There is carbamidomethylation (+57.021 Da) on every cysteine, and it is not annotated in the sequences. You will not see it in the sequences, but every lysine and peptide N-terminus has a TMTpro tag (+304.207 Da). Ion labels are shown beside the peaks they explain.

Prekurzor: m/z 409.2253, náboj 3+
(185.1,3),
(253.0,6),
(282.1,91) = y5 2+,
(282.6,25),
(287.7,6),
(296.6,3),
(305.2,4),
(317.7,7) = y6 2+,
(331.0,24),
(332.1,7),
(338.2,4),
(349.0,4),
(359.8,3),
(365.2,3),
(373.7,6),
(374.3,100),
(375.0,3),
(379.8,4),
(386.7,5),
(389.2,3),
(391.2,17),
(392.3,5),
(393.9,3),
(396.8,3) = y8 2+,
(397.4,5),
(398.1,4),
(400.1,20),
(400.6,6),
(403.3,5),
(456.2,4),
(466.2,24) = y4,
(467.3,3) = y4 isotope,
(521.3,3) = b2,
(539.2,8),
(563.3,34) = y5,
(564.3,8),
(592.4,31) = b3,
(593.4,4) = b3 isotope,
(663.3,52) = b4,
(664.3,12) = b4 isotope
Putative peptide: ESAAPPHGR
Confidence: 99%
Formula: C46[13C]7H85N15[15N]2O16
Theoretical neutral mass: 1224.6536 Da
Bond coverage: 5 of 8
Protein: Trehalose synthase (KY5_0700, A0A291Q2I5)
Protein's organism: Streptomyces formicae

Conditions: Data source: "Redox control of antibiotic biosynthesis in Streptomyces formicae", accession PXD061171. The material is from Streptomyces formicae. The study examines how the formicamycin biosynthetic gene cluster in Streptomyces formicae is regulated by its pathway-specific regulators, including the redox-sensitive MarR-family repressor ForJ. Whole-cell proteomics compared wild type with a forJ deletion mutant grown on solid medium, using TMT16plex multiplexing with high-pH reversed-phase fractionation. Experimental condition: material: whole-cell biomass; medium: SFM agar; time: 5 days growth. Digested with trypsin. Peptides were fragmented with CID and the spectra were recorded on Orbitrap Eclipse. Fragment masses are of low resolution, good to about 0.5 m/z.